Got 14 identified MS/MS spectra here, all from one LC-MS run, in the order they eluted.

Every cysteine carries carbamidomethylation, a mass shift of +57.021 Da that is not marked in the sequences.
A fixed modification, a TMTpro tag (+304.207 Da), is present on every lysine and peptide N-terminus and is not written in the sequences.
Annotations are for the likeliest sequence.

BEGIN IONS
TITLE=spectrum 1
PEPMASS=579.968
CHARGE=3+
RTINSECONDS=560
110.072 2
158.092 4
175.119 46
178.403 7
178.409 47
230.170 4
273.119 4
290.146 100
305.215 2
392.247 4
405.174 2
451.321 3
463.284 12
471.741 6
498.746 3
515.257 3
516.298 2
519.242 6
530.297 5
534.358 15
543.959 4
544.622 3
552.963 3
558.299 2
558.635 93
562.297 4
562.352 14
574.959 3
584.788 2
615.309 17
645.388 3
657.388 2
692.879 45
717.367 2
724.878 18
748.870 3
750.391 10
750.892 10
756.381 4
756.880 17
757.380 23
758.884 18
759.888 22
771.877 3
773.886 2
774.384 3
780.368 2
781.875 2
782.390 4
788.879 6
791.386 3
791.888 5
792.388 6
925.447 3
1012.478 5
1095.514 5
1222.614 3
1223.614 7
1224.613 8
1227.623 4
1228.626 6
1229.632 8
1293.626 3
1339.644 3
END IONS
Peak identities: y1 +R (175.12), y2 +D (290.15), y3 +D (405.17), y5 +PL (615.31), y8++ +GNR (471.74), y9++ +S (515.26), b1 +S (392.25), b2 +A (463.28), b3 +V (562.35), b8++ (562.30), b11++ +PLD (724.88), b12++ +D (782.39), y1-NH3 (158.09), y2-NH3 (273.12), y8-NH3 (925.45), y9-NH3 (1012.48), b4-CH4SO (645.39), a3 (534.36), parent-CH4SO+++ (558.64), tag ion (305.22)
Top hit: SAVM[+15.9949]SGNRPLDDR
Confidence: secure, 99%
Precursor neutral mass: 1736.882 Da

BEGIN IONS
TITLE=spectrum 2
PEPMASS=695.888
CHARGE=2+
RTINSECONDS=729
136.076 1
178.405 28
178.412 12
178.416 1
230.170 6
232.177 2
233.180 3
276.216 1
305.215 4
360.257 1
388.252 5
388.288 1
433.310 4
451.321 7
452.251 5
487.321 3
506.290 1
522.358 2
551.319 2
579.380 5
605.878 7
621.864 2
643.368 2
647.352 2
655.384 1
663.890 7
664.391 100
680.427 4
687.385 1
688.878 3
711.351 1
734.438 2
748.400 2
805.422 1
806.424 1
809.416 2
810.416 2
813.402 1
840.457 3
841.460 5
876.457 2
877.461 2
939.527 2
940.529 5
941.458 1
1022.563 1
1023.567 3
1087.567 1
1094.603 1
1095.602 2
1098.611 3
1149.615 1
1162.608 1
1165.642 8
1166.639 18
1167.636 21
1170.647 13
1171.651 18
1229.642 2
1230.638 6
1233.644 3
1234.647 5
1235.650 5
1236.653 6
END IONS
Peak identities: y1 +K (451.32), y2 +A (522.36), y3 +G (579.38), y4 +T (680.43), y5 +C (840.46), y6 +V (939.53), b1 +M[+15.9949] (452.25), b2 +V (551.32), b3 +C (711.35), y1-H2O (433.31), b2-CH4SO (487.32), b3-CH4SO (647.35), b4-CH4SO (748.40), b5-CH4SO (805.42), b6-CH4SO (876.46), parent-CH4SO++ (663.89), tag ion (305.22)
Top hit: M[+15.9949]VCTGAK
Confidence: probable, 90%
Precursor neutral mass: 1389.761 Da

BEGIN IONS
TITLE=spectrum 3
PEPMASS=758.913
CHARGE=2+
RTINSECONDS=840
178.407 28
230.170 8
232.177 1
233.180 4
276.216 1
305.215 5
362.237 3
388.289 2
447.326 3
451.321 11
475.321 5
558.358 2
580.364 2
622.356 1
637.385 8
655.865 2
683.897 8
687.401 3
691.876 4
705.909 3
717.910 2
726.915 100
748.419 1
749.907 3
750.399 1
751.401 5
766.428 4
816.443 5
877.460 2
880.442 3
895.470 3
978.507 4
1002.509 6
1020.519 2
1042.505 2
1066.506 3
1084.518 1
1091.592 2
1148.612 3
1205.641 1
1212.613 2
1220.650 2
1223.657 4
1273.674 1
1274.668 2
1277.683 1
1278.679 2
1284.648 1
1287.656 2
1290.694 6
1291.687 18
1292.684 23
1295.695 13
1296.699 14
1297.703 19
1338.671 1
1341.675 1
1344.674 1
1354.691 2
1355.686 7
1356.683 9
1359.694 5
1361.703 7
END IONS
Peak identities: y1 +K (451.32), y2 +E (580.36), y3 +G (637.39), y4 +E (766.43), y5 +E (895.47), y6 +M[+15.9949] (1042.51), b1 +G (362.24), b2 +L (475.32), b3 +M[+15.9949] (622.36), b4 +E (751.40), b5 +E (880.44), b7 +GE (1066.51), y4-H2O (748.42), y5-H2O (877.46), y6-CH4SO (978.51), y7-CH4SO (1091.59), b3-CH4SO (558.36), b4-CH4SO (687.40), b5-CH4SO (816.44), b7-CH4SO (1002.51), a2 (447.33), parent-CH4SO++ (726.92), parent-H2O++ (749.91), parent-NH3++ (750.40), tag ion (305.22)
Top hit: GLM[+15.9949]EEGEK
Confidence: probable, 90%
Precursor neutral mass: 1515.811 Da

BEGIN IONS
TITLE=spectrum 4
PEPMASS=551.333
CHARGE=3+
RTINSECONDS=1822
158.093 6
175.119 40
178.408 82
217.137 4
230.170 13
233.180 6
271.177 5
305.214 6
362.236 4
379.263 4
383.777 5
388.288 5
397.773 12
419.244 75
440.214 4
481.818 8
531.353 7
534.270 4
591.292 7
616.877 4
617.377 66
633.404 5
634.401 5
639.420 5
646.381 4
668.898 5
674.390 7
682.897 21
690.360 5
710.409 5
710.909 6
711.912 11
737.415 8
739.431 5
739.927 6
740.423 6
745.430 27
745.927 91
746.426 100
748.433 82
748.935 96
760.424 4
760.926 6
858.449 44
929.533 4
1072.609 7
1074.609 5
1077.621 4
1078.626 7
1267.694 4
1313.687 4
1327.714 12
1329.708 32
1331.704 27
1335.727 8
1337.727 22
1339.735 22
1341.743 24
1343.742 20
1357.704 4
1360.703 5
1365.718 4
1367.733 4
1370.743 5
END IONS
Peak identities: y1 +R (175.12), y3 +ML (419.24), y4 +D (534.27), y5 +G (591.29), y6 +V (690.36), y8 +PA (858.45), b1 +G (362.24), b2++ +K (397.77), b4++ +PA (481.82), b5++ +V (531.35), b7++ +GD (617.38), b8++ +M (682.90), y1-NH3 (158.09), y2-NH3 (271.18), int(PAVGD) (440.21), tag ion (305.21)
Top hit: GKPAVGDMLR
Confidence: secure, 99%
Precursor neutral mass: 1650.977 Da

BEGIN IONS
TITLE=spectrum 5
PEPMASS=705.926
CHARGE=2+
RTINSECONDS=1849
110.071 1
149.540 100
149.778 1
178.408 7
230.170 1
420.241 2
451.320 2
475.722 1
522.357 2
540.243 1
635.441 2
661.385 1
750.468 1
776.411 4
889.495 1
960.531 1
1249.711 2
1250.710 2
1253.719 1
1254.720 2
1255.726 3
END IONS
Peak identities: y1 +K (451.32), y2 +A (522.36), y3 +I (635.44), y4 +D (750.47), b1 +D (420.24), b3 +QL (661.39), b4 +D (776.41), b5 +I (889.50), b6 +A (960.53)
Top hit: DQLDIAK
Confidence: probable, 85%
Also possible: something unlisted [outside chance, 15%]
Precursor neutral mass: 1409.837 Da

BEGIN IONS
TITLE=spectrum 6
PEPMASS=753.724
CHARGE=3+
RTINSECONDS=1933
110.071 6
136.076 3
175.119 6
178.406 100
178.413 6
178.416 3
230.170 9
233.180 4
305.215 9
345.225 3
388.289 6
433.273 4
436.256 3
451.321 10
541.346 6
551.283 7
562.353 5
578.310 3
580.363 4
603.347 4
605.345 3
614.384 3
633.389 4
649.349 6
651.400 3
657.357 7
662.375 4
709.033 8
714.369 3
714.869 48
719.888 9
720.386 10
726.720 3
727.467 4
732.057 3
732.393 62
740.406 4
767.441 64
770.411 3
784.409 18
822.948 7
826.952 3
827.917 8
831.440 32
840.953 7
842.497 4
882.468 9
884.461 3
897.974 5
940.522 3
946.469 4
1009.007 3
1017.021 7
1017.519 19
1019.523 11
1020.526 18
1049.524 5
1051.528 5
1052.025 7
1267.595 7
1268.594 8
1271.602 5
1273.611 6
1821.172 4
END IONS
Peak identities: y1 +R (175.12), y3 +LG (345.23), y5 +LM[+15.9949] (605.35), y7 +PE (831.44), y8 +D (946.47), b1 +M (436.26), b2 +D (551.28), b6++ (657.36), b7++ +D (714.87), b9++ +PE (827.92), b10++ +L (884.46), y5-CH4SO (541.35), y7-CH4SO (767.44), y8-CH4SO (882.47), parent-CH4SO+++ (732.39), tag ion (305.22)
Top hit: MDTNKDDPELM[+15.9949]LGR
Confidence: secure, 99%
Precursor neutral mass: 2258.150 Da

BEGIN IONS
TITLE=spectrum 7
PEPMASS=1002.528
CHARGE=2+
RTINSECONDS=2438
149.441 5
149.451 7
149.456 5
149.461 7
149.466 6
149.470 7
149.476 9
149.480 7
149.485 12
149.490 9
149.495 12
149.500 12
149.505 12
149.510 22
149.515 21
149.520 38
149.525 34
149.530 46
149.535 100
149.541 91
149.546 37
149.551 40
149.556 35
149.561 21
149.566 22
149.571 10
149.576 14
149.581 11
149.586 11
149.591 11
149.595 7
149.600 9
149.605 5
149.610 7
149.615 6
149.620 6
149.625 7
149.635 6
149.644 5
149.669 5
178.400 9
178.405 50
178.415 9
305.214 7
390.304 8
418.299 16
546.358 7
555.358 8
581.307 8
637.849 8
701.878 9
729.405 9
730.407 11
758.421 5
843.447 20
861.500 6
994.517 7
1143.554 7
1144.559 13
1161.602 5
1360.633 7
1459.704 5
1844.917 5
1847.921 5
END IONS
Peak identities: y6 (729.41), y7 +N (843.45), y10 +AND (1143.55), b1 +I (418.30), b2 +Q (546.36), b5 +VTD (861.50), b8 +AND (1161.60), a1 (390.30), tag ion (305.21)
Top hit: IQVTDANDNPPVFNR
Confidence: probable, 90%
Precursor neutral mass: 2003.041 Da

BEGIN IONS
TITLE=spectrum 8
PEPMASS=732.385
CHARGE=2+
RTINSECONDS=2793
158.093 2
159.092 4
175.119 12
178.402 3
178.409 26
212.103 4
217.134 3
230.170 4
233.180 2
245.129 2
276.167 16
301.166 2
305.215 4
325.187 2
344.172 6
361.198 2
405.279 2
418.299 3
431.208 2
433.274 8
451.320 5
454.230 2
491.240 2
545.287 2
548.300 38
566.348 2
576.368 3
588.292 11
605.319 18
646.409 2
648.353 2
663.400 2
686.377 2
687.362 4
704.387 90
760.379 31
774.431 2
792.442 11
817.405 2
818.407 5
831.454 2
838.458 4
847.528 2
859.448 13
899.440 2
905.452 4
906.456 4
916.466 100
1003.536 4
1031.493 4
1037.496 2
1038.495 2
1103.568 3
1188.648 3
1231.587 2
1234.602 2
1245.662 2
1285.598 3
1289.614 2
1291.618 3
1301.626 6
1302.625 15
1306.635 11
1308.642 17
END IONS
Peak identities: y1 +R (175.12), y2 +W (361.20), y4 +PF (605.32), y5 +V (704.39), y7 +PD (916.47), y8 +D (1031.49), b1 +Q (433.27), b2 +D (548.30), b4 +PD (760.38), b5 +V (859.45), b7 +PF (1103.57), y1-NH3 (158.09), y2-NH3 (344.17), y3-NH3 (491.24), y4-NH3 (588.29), y5-NH3 (687.36), y7-NH3 (899.44), a1 (405.28), a5 (831.45), int(PF-CO) (217.13), int(PF) (245.13), int(PFW) (431.21), immonium W (159.09), tag ion (305.22)
Top hit: QDPDVPFWR
Confidence: secure, 99%
Precursor neutral mass: 1462.755 Da

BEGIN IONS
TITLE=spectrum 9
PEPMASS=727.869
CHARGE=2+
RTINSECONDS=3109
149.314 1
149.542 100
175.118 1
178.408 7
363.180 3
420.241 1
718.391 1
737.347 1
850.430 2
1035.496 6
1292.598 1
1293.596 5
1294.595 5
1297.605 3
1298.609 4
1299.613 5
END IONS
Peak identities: y1 +R (175.12), y3 +GM (363.18), y6 +LIE (718.39), y9 +MGE (1035.50), b1 +D (420.24), b4 +MGE (737.35), b5 +L (850.43)
Top hit: DMGELIEGMR
Confidence: probable, 90%
Precursor neutral mass: 1453.723 Da

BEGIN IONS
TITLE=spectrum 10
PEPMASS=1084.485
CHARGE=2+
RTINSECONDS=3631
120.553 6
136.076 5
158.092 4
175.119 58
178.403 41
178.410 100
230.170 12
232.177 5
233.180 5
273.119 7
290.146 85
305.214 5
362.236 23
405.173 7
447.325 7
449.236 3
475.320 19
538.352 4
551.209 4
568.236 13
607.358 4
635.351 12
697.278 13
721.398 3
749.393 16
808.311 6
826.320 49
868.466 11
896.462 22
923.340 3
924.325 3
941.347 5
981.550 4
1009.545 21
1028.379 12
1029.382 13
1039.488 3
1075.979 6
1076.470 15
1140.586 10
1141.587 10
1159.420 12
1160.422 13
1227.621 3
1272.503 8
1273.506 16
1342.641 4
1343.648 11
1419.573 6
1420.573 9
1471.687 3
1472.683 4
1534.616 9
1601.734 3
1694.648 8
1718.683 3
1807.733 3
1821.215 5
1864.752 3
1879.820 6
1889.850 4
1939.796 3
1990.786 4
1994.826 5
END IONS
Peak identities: y1 +R (175.12), y2 +D (290.15), y3 +D (405.17), y4 +Y (568.24), y5 +E (697.28), y6 +E (826.32), y7 +D (941.35), y8 +S (1028.38), y9 +M (1159.42), y10 +L (1272.50), y11 +F (1419.57), b1 +G (362.24), b2 +L (475.32), b3 +C (635.35), b4 +N (749.39), b5 +F (896.46), b6 +L (1009.55), b7 +M (1140.59), b8 +S (1227.62), b9 +D (1342.64), b10 +E (1471.69), y1-NH3 (158.09), y2-NH3 (273.12), y4-NH3 (551.21), y6-H2O (808.31), y7-H2O (923.34), y7-NH3 (924.33), a2 (447.33), a3 (607.36), a4 (721.40), a5 (868.47), a6 (981.55), parent-NH3++ (1075.98), immonium Y (136.08), tag ion (305.21), y8 13C (1029.38), b7 13C (1141.59), y9 13C (1160.42), y11 13C (1420.57), b10 13C (1472.68)
Top hit: GLCNFLMSDEEYDDR
Confidence: secure, 99%
Precursor neutral mass: 2166.955 Da

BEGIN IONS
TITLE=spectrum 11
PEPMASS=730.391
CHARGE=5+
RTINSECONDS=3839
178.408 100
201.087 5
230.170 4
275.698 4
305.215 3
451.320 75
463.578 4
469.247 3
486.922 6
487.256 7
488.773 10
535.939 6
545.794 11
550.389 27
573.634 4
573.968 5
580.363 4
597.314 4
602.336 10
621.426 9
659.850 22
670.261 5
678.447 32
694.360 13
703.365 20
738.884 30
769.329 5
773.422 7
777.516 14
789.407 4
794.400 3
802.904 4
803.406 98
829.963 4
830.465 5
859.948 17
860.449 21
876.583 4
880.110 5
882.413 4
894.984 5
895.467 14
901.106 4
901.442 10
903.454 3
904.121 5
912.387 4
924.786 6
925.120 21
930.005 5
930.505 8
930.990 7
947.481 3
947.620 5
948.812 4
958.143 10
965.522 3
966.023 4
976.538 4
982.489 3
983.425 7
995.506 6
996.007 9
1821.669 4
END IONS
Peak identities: y1 +K (451.32), y2 +V (550.39), y2++ (275.70), y3 +A (621.43), y4 +G (678.45), y5 +V (777.52), y6 +V (876.58), y7 +A (947.62), y12++ (773.42), y13++ +L (829.96), y15++ +AE (930.01), y16++ +A (965.52), b6 (976.54), b6++ (488.77), b8++ +GG (545.79), b9++ +L (602.34), b10++ +D (659.85), b11++ +S (703.37), b12++ +A (738.88), b13++ +E (803.41), b14++ +L (859.95), b15++ +A (895.47), b16++ +A (930.99), b17++ +E (995.51), b23+++ (901.11), b24+++ +A (924.79), b11-H2O++ (694.36), b13-H2O++ (794.40), int(EA) (201.09), tag ion (305.22), y13++ 13C (830.47), b14++ 13C (860.45), b23+++ 13C (901.44), y15++ 13C (930.51), y16++ 13C (966.02), b17++ 13C (996.01)
Top hit: RLEASDGGLDSAELAAELGM[+15.9949]EHQAVVGAVK
Confidence: secure, 99%
Precursor neutral mass: 3646.919 Da

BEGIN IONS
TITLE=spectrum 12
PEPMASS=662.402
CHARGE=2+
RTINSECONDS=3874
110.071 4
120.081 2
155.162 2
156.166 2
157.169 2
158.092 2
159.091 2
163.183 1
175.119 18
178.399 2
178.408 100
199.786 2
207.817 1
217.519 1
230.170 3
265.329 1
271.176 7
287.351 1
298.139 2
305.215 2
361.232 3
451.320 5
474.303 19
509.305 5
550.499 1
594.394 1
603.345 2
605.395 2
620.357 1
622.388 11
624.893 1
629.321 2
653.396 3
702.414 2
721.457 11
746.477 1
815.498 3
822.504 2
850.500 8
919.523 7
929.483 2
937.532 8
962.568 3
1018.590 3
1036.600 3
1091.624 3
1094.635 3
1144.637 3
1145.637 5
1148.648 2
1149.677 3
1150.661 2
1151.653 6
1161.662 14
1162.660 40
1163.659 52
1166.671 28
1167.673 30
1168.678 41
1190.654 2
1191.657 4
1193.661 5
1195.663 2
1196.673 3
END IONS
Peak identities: y1 +R (175.12), y4 +SVL (474.30), y5 +E (603.35), y6 +V (702.41), y7 +I (815.50), y8 +F (962.57), b2 +GF (509.31), b3 +I (622.39), b4 +V (721.46), b5 +E (850.50), b6 +S (937.53), b7 +V (1036.60), b8 +L (1149.68), y1-NH3 (158.09), y2-NH3 (271.18), b6-H2O (919.52), b7-H2O (1018.59), a3 (594.39), a5 (822.50), parent-H2O++ (653.40), immonium F (120.08), tag ion (305.22)
Top hit: GFIVESVLR
Confidence: secure, 99%
Precursor neutral mass: 1322.789 Da

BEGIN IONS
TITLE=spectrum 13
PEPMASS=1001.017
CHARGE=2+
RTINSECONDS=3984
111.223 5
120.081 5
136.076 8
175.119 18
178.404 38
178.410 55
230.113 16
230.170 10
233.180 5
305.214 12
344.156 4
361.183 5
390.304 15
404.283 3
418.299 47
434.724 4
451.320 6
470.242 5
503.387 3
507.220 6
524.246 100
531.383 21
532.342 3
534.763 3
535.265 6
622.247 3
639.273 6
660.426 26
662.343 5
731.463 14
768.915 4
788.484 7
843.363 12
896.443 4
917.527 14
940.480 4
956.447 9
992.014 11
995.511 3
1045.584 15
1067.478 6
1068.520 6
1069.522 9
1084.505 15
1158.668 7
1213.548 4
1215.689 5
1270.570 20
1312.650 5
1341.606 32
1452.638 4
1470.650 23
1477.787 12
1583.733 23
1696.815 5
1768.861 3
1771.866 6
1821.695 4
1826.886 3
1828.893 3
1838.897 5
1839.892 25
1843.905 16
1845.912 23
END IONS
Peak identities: y1 +R (175.12), y3 +GE (361.18), y4 +Y (524.25), y5 +D (639.27), y7 +GF (843.36), y8 +L (956.45), y9 +Q (1084.51), y10 +E (1213.55), y11 +G (1270.57), y12 +A (1341.61), y13 +E (1470.65), y14 +I (1583.73), b1 +L (418.30), b2 +I (531.38), b3 +E (660.43), b4 +A (731.46), b5 +G (788.48), b6 +E (917.53), b7 +Q (1045.58), b8 +L (1158.67), b9 +G (1215.69), b11 +FD (1477.79), y3-NH3 (344.16), y4-NH3 (507.22), y5-NH3 (622.25), y9-NH3 (1067.48), y13-H2O (1452.64), a1 (390.30), a2 (503.39), parent-H2O++ (992.01), immonium F (120.08), immonium Y (136.08), tag ion (305.21)
Top hit: LIEAGEQLGFDYGER
Confidence: secure, 99%
Precursor neutral mass: 2000.019 Da

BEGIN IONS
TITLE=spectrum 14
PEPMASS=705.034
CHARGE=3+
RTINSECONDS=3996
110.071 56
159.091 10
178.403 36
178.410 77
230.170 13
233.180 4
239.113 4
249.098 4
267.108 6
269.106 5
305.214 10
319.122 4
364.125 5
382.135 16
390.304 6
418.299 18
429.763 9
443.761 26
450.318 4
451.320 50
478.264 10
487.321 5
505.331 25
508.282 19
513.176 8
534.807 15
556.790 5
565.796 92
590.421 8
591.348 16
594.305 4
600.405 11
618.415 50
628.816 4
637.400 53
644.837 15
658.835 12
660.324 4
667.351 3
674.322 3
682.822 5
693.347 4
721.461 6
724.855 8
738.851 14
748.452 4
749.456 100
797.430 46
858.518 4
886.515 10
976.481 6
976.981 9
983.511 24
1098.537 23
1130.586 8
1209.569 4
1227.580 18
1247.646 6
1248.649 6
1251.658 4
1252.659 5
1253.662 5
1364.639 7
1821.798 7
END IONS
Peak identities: y1 +K (451.32), y2 +W (637.40), y3 +C (797.43), y4 +W (983.51), y5 +D (1098.54), y6 +E (1227.58), y7 +H (1364.64), y7++ (682.82), b1 +I (418.30), b2 +S (505.33), b3 +I (618.42), b4 +M (749.46), b5 +H (886.52), b5++ (443.76), b6++ +E (508.28), b7 +D (1130.59), b7++ (565.80), b8++ +W (658.84), b9++ +C (738.85), y6-H2O (1209.57), b2-H2O (487.32), b3-H2O (600.41), b7-H2O++ (556.79), a1 (390.30), a3 (590.42), a4 (721.46), a5 (858.52), int(HE-CO) (239.11), int(HE-H2O) (249.10), int(HE) (267.11), int(MH) (269.11), int(HED-H2O) (364.13), int(HED) (382.14), int(MHED) (513.18), immonium H (110.07), immonium W (159.09), tag ion (305.21)
Top hit: ISIMHEDWCWK
Confidence: secure, 99%
Precursor neutral mass: 2112.080 Da

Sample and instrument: Sample source (organism): Homo sapiens. Proteins were subjected to digestion with trypsin. For these measurements the instrument was Orbitrap Fusion Lumos and fragmentation was done by HCD.